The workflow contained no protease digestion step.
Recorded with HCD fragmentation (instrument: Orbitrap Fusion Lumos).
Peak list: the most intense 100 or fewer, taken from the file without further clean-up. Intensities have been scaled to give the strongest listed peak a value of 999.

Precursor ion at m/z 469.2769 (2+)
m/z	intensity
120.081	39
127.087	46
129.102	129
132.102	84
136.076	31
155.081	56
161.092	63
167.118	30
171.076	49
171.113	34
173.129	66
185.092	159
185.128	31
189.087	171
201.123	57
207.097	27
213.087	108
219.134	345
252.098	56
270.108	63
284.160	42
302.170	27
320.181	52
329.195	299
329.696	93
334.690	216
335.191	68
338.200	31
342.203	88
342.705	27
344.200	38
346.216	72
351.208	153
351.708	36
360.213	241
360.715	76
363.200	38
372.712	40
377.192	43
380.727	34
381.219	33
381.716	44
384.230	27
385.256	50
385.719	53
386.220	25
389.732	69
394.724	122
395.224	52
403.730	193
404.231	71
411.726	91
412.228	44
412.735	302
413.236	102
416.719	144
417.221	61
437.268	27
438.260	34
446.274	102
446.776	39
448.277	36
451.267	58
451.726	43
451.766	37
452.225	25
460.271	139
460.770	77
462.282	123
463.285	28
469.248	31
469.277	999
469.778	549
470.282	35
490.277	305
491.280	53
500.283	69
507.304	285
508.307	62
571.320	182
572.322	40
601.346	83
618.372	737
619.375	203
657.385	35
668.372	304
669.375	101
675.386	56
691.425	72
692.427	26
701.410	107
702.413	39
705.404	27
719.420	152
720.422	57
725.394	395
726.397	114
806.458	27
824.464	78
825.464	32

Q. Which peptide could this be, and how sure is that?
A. RGYLKTSL
P(correct): 99%
Alternatives: nothing close

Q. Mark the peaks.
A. y1 +L at 132.102, y2 +S at 219.134, y3 +T at 320.181, y4 +K at 448.277, b3 +RGY at 377.192, b4 +L at 490.277, b5 +K at 618.372, b6 +T at 719.420, b6^2+ at 360.213, b7 +S at 806.458, b7^2+ at 403.730, y2-H2O at 201.123, y3-H2O at 302.170, b5-NH3 at 601.346, b6-H2O at 701.410, b6-H2O^2+ at 351.208, b7-H2O^2+ at 394.724, a4 at 462.282, a6 at 691.425, prec-H2O^2+ at 460.271, prec^2+ at 469.277, imm(Y) at 136.076, b6-H2O^2+ isotope at 351.708, b6^2+ isotope at 360.715, b7-H2O^2+ isotope at 395.224, b7^2+ isotope at 404.231, prec-H2O^2+ isotope at 460.770, a4 isotope at 463.285, prec^2+ isotope at 469.778, prec^2+ 2nd isotope at 470.282, b4 isotope at 491.280, b5 isotope at 619.375, a6 isotope at 692.427, b6-H2O isotope at 702.413, b6 isotope at 720.422

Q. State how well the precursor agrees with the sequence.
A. The mass error is 0.0 ppm, as the calculated m/z is 469.2769.

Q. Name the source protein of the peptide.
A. Dysferlin (DYSF, O75923), residues 334 to 341.

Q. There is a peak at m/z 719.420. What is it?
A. The signal at m/z 719.420 is annotated b6: the first 6 residues (RGYLKT), charge 1+.